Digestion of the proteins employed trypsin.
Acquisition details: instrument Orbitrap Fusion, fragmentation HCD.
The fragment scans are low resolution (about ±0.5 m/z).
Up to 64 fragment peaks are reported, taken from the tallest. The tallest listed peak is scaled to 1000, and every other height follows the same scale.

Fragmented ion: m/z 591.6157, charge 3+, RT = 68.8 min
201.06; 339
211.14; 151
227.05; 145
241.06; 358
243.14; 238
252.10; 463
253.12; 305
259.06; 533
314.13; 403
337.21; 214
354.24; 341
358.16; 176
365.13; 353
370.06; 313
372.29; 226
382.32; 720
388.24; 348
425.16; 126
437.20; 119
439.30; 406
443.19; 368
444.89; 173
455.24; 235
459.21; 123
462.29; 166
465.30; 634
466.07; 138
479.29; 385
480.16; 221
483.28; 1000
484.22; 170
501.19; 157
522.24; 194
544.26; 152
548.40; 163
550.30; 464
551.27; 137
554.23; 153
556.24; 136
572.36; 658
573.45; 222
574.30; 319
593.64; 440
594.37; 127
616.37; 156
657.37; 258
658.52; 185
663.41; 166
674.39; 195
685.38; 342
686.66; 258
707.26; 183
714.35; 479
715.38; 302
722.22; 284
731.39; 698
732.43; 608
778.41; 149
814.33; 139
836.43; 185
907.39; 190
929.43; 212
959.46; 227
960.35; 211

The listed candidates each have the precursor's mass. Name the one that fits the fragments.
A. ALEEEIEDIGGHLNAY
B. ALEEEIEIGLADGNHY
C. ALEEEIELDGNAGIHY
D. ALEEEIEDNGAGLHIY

ALEEEIEDIGGHLNAY, candidate A. Counting the matched b and y ions gives 13 for A, 8 for B, 11 for C and 10 for D.

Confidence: 0.99
Identified fragments: 731.39 = y7, 572.36 = b5, 465.30 = b8 2+, 550.30 = b10 2+, 314.13 = b3, 443.19 = b4, 685.38 = b6, 253.12 = y2, 959.46 = y9, 573.45 = b5 isotope, 929.43 = b8, 674.39 = y6, 522.24 = b9 2+, 462.29 = y4-H2O, 554.23 = b5-H2O, 814.33 = b7